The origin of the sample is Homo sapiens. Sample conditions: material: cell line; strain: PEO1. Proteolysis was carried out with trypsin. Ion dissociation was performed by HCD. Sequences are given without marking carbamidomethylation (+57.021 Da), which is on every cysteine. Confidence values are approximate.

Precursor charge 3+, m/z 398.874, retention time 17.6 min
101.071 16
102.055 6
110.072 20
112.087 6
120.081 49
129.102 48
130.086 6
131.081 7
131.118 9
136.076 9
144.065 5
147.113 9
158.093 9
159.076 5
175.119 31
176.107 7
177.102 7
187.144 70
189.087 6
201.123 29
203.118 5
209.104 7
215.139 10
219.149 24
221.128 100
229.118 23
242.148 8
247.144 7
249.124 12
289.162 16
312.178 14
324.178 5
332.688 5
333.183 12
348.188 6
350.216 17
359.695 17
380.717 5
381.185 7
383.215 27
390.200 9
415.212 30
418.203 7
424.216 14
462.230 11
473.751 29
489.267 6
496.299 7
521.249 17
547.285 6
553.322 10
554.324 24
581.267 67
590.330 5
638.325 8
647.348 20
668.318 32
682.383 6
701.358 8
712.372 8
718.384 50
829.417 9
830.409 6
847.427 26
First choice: TFVEAGKNNSK, very high, 99%
Modifications: none
Monoisotopic mass: 1193.6041 Da
Order taken from the database: N9-S10
Peaks accounted for:
E immonium: 102.055
F immonium: 120.081
y1-H2O: 129.102
y1-NH3: 130.086
y1: 147.113
a2: 221.128
b2: 249.124
y6++: 324.178
b3: 348.188
y7++: 359.695
b8-H2O++: 415.212
b8++: 424.216
y4: 462.230
y9++: 473.751
y10++: 547.285
y5: 590.330
y6: 647.348
y7-NH3: 701.358
y7: 718.384
b8-H2O: 829.417
b8-NH3: 830.409
b8: 847.427